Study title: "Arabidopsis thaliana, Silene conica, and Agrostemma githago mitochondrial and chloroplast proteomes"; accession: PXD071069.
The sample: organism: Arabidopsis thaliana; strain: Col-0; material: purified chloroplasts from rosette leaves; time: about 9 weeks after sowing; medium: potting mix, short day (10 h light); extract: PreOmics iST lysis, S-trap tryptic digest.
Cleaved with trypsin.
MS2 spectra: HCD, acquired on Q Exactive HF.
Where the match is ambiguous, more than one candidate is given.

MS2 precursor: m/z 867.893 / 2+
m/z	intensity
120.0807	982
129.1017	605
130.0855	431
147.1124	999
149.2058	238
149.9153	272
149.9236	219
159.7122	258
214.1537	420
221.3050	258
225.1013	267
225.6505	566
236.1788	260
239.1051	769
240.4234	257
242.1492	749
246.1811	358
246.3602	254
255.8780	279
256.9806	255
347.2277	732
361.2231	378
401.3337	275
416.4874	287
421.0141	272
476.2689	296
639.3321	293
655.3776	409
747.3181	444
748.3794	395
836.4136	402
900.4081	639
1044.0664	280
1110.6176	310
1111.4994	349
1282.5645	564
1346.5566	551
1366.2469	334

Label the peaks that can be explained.
y1 (147.11), Imm-F (120.08), b3 (242.15), y3 (347.23), y7 (900.41), y1-H2O (129.10), y11-CH4SO (1282.56), y11 (1346.56), y12++ (747.32), y1-NH3 (130.09), a3 (214.15), y7-CH4SO (836.41), y2 (246.18), y9-CH4SO (1111.50), y4 (476.27), y5 (639.33)

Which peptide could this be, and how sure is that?
AGIFGNM[Oxidation]QNM[Oxidation]YETVK [99%]

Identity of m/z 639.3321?
The ion y5 gives the peak at m/z 639.3321; it corresponds to the last 5 residues (YETVK), charge 1+.